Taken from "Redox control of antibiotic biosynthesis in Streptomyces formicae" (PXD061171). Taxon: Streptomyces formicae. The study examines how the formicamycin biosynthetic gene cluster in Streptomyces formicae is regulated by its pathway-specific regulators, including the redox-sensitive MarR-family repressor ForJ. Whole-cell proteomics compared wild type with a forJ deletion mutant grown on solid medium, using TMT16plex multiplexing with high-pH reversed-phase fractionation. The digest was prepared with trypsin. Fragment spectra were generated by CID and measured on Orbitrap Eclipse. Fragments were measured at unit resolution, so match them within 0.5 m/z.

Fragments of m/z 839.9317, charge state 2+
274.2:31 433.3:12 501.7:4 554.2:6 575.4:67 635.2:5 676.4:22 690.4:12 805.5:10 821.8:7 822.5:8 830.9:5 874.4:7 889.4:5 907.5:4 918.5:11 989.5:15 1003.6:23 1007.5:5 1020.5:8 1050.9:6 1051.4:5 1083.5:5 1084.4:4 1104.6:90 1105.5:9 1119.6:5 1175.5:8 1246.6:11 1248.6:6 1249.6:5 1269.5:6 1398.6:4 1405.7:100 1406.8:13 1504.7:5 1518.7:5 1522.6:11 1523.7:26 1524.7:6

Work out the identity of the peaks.
y2 +VR at 274.2; y5 +SVD at 575.4; y6 +D at 690.4; y8 +LA at 874.4; y9 +E at 1003.6; y11 +GD at 1175.5; y12 +A at 1246.6; b1 +[+304.2071]-Q at 433.3; b4 +AGD at 676.4; b5 +E at 805.5; b6 +L at 918.5; b7 +A at 989.5; b8 +D at 1104.6; b11 +SVD at 1405.7; b12 +V at 1504.7; precursor-H2O^2 at 830.9; b8 iso1 at 1105.5; b11 iso1 at 1406.8

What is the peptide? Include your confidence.
[+304.2071]-QAGDELADSVDVR
Conf.: secure